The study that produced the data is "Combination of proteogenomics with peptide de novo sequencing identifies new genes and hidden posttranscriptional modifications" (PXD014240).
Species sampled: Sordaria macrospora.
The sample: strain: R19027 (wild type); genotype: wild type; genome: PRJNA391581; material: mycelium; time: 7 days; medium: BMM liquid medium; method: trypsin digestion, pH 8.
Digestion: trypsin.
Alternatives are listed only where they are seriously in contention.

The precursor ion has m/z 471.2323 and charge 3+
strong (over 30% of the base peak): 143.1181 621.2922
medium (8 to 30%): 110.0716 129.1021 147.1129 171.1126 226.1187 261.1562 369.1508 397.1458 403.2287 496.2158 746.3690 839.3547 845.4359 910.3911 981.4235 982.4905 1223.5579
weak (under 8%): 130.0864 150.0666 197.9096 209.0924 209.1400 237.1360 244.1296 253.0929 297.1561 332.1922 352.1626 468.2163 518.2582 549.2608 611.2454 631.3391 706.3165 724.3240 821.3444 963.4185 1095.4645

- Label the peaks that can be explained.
  y1 (147.1129) | y2 (261.1562) | y3 (332.1922) | y4 (403.2287) | y5 (518.2582) | y6 (631.3391) | y7 (746.3690) | y8 (845.4359) | y9 (982.4905) | y10++ (549.2608) | y12++ (621.2922) | b2 (171.1126) | y1-H2O (129.1021) | y1-NH3 (130.0864) | y2-NH3 (244.1296) | y12-H2O (1223.5579) | b4-H2O (297.1561) | a2 (143.1181) | internal-HV-CO (209.1400) | internal-HV (237.1360) | internal-DH (253.0929) | internal-DHV (352.1626) | internal-GSDH (397.1458) | imm H (110.0716)

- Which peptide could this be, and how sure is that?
  GIGSDHVDLDAANK (prob. 99%)

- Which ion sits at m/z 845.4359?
  The ion observed at m/z 845.4359 is y8. It represents the last 8 residues (VDLDAANK), charge 1+.